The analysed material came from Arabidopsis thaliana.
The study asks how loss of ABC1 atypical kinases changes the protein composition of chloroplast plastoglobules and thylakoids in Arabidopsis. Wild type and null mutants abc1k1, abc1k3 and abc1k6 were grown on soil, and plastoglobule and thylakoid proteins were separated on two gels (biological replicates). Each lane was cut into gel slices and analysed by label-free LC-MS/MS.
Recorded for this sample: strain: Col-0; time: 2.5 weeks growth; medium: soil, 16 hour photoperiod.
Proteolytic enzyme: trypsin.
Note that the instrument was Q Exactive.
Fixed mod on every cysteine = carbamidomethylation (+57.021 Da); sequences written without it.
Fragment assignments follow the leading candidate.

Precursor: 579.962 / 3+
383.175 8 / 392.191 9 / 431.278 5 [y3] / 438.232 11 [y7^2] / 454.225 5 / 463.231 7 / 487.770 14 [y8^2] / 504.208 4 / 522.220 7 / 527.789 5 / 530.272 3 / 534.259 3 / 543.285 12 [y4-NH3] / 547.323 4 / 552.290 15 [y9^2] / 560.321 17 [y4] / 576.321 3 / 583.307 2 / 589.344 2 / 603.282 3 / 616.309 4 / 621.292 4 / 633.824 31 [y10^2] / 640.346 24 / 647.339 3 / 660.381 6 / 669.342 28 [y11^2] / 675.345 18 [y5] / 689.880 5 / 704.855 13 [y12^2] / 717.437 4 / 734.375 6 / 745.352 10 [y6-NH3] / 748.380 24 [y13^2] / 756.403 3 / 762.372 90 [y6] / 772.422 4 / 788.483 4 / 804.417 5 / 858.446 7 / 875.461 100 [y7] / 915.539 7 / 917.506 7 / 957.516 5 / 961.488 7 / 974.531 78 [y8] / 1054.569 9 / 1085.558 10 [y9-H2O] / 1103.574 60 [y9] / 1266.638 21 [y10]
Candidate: EISAAYEVLSDEQKR
Confidence in the match: 99%
Other contenders: none
Mods: none; Monoisotopic mass: 1736.8581 Da; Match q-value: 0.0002; Neutral mass: 1736.864 Da
Looks chimeric with: HVPEIEQGLSDVAQSK, charge 3, m/z 579.63; its peaks: 463.231 -> b4, 576.321 -> b5, 647.339 -> y6, 734.375 -> y7